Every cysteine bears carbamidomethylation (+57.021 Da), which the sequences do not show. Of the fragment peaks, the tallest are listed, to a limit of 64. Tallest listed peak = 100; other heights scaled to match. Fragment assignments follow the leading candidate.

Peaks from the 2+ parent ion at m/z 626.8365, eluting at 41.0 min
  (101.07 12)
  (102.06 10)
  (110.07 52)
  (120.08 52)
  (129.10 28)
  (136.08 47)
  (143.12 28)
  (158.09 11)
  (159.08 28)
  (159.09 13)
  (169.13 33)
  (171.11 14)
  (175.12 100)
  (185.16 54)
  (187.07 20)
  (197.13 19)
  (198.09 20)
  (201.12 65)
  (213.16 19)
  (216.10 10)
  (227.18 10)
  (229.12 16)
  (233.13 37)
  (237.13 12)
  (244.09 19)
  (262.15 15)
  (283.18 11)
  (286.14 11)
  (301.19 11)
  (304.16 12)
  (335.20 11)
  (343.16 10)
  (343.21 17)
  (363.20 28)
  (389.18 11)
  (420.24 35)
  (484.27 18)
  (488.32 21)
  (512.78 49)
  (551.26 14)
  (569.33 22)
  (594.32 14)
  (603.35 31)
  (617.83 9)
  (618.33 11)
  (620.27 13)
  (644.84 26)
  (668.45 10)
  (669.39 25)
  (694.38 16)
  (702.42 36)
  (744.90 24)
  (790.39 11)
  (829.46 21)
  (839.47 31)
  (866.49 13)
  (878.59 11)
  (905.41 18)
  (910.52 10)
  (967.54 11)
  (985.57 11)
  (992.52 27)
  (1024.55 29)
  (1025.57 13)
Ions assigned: [(175.12, "y1 +R"), (262.15, "y2 +S"), (488.32, "y4 +LL"), (603.35, "y5 +D"), (702.42, "y6 +V"), (839.47, "y7 +H"), (420.24, "y7^2+"), (967.54, "y9 +GA"), (484.27, "y9^2+"), (1024.55, "y10 +G"), (512.78, "y10^2+"), (569.33, "y11^2+ +L"), (229.12, "b2 +DL"), (286.14, "b3 +G"), (343.16, "b4 +G"), (551.26, "b6 +AH"), (158.09, "y1-NH3"), (201.12, "a2"), (617.83, "precursor-H2O^2+"), (143.12, "internal LG-CO"), (171.11, "internal LG"), (227.18, "internal LL"), (237.13, "internal HV"), (110.07, "imm(H)"), (618.33, "precursor-H2O^2+ 13C")]
Interpretation: DLGGAHVDLLSR (prob. 99%)
Formula: C53H89N17O18; Calculated mass: 1251.6571 Da; Matched intensity: 46%; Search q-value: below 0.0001; Protein match: Phospho-2-dehydro-3-deoxyheptonate aldolase (aroF, Q0RFL9); Residues: 276-287; Organism: Frankia alni; Precursor neutral mass: 1251.658 Da

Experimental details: Derived from Frankia alni ACN14a. The sample: strain: ACN14a. Digest: trypsin. The mass spectrometer was Q Exactive.